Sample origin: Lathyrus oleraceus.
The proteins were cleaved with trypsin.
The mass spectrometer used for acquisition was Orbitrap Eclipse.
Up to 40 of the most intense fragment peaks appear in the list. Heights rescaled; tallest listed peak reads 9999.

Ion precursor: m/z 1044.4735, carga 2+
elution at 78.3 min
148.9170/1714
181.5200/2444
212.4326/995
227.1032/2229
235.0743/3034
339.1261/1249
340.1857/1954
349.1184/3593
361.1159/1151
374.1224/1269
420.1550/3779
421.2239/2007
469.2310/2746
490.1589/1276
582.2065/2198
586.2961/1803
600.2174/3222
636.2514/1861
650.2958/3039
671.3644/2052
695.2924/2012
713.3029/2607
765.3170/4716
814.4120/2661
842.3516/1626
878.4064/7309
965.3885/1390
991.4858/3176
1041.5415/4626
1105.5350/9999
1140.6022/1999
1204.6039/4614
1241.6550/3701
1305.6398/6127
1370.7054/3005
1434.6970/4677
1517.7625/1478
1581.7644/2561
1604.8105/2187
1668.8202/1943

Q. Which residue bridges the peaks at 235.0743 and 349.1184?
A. The observed gap, 114.0441, agrees with the residue mass of asparagine (N), 114.0429.

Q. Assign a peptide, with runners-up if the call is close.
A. SM(+15.99)NASFETVNILDNDM(+15.99)VR
Conf.: high

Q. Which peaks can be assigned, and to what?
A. 235.0743 b2, 349.1184 b3, 420.1550 b4, 421.2239 y3, 490.1589 b5-NH3, 586.2961 y5-CH4SO, 636.2514 b6-H2O, 650.2958 y5, 765.3170 y6, 814.4120 y7-CH4SO, 878.4064 y7, 991.4858 y8, 1041.5415 y9-CH4SO, 1105.5350 y9, 1140.6022 y10-CH4SO, 1204.6039 y10, 1241.6550 y11-CH4SO, 1305.6398 y11, 1434.6970 y12, 1517.7625 y13-CH4SO, 1581.7644 y13

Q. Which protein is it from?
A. Monothiol glutaredoxin-S14 (KIW84_033446, A0A9D4Y1C3, Pisum sativum), residues 115 to 132.

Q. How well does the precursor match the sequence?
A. theoretical_mz=1044.4723; error=+1.2 ppm.

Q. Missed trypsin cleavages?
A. Zero.